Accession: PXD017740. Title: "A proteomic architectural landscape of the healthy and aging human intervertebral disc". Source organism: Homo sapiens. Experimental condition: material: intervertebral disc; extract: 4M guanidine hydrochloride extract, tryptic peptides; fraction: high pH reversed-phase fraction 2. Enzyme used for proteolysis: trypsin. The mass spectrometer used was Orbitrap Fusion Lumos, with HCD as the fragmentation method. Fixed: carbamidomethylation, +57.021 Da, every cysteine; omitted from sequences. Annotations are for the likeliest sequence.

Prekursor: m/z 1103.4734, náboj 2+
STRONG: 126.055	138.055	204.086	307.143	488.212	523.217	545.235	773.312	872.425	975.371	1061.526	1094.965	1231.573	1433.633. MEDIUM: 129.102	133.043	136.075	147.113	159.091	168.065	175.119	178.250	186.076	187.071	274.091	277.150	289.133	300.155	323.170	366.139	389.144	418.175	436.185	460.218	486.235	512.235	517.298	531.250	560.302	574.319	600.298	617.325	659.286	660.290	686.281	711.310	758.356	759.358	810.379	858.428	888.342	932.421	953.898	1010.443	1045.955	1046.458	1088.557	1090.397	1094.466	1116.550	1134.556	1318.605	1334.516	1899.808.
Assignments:
y1-H2O 129.10
imm. C(cam) 133.04
imm. Y 136.08
y1 147.11
imm. W 159.09
b2 187.07
y2-H2O 289.13
b3 300.16
y2 307.14
y3-H2O 418.18
y3 436.19
b4 486.24
y4 523.22
y5 686.28
y6 773.31
b7 872.43
y7 888.34
y15 2+ 953.90
y8 975.37
y16 2+ 1010.44
y17 2+ 1045.96
y17 2+ 13C 1046.46
a9 1088.56
y9 1090.40
prec-H2O 2+ 1094.47
prec-NH3 2+ 1094.97
b9 1116.55
b10 1231.57
b11 1318.61
y11 1334.52
b12 1433.63
b16 1899.81
Proposed peptides: {"DAIWTERPFN(+0.98)SDSYSECK": 0.99}
PTMs: deamidation on N10
Elemental formula: C95H136N24O35S
Theoretical neutral mass: 2204.9321 Da
Mass error: +0.1 ppm
Source protein: Target of Nesh-SH3 (ABI3BP, Q7Z7G0)
Location: 939-956
Species: Homo sapiens
Stretches of unproven order: T5-R7, P8-F9